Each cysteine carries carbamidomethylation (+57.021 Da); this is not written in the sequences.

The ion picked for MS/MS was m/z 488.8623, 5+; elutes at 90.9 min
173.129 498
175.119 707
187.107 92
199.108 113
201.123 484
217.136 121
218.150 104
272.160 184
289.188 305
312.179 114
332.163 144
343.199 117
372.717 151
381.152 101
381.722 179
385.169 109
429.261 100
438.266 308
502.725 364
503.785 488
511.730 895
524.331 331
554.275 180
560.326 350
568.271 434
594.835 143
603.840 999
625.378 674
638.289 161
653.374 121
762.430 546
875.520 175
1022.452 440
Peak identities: 175.12 (y1); 312.18 (y2); 524.33 (y4); 625.38 (y5); 762.43 (y6); 381.72 (y6^2+); 875.52 (y7); 438.27 (y7^2+); 503.79 (y8^2+); 560.33 (y9^2+); 603.84 (y10^2+); 653.37 (y11^2+); 638.29 (b6); 1022.45 (b10); 511.73 (b10^2+); 568.27 (b11^2+); 372.72 (y6-H2O^2+); 429.26 (y7-H2O^2+); 594.84 (y10-H2O^2+); 502.73 (b10-H2O^2+); 173.13 (int. SL-CO); 187.11 (int. VS); 201.12 (int. SL); 272.16 (int. TGI); 332.16 (int. SLM); 381.15 (int. AGHD); 385.17 (int. PETG)
Plausible peptides:
1) KEAGHDPETGIVSLMLHTLVHR (99%)
Modifications: none; Molecular formula: C106H174N32O32S; Mass error: +2.4 ppm; Backbone bonds with an ion: 12 of 21; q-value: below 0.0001; Protein match: Luciferase-like monooxygenase family protein (MXAN_3937, Q1D5F6); Protein's organism: Myxococcus xanthus; Measured neutral mass: 2439.275 Da; Residues whose order the peaks leave open: K1-D6, P7-G10, L19-V20

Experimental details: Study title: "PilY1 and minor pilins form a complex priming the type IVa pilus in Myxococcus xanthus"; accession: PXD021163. Source organism: Myxococcus xanthus DK 1622. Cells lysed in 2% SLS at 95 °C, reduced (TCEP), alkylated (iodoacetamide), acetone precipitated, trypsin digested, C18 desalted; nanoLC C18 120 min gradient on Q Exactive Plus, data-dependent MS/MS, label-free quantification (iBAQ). The sample: strain: DK1622 derivative. Proteins were digested with trypsin.